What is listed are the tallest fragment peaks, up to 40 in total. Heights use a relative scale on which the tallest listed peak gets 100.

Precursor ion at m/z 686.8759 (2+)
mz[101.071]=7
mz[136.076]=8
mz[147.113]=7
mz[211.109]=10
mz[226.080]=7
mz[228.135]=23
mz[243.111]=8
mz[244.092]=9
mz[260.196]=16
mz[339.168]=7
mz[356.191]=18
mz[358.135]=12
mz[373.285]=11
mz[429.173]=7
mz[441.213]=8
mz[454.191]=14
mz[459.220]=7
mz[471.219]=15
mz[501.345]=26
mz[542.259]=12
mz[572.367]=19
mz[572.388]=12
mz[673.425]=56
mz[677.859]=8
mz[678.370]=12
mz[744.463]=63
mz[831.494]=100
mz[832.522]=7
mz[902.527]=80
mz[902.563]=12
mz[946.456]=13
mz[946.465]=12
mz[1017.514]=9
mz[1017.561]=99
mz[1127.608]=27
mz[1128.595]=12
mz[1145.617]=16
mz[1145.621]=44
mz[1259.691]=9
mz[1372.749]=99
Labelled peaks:
| m/z | ion |
|---|---|
| 147.113 | y1 +K |
| 260.196 | y2 +L |
| 373.285 | y3 +I |
| 501.345 | y5 +GA |
| 572.367 | y6 +A |
| 673.425 | y7 +T |
| 744.463 | y8 +A |
| 831.494 | y9 +S |
| 902.527 | y10 +A |
| 1017.561 | y11 +D |
| 1145.617 | y12 +Q |
| 228.135 | b2 +LN |
| 356.191 | b3 +Q |
| 471.219 | b4 +D |
| 542.259 | b5 +A |
| 1127.608 | y12-18 |
| 1128.595 | y12-17 |
| 211.109 | b2-17 |
| 339.168 | b3-17 |
| 454.191 | b4-17 |
| 677.859 | p-18^2 |
| 678.370 | p-17^2 |
| 1372.749 | p |
| 243.111 | internal NQ |
| 244.092 | internal QD |
| 358.135 | internal NQD |
| 429.173 | internal NQDA |
| 101.071 | imm Q |
Proposed sequence: LNQDASATAGAILK (prob. 0.99)
Modified residues: none; Calculated mass: 1371.7358 Da; Error: +1.1 ppm; Intensity explained: 84%; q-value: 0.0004; Observed mass: 1371.737 Da; Order not fixed by the main ion series: L1-N2, G10-A11

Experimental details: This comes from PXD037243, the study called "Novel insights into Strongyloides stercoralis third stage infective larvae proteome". This sample is of Strongyloides stercoralis origin. Proteins were digested with trypsin. The instrument in this experiment was TripleTOF 5600.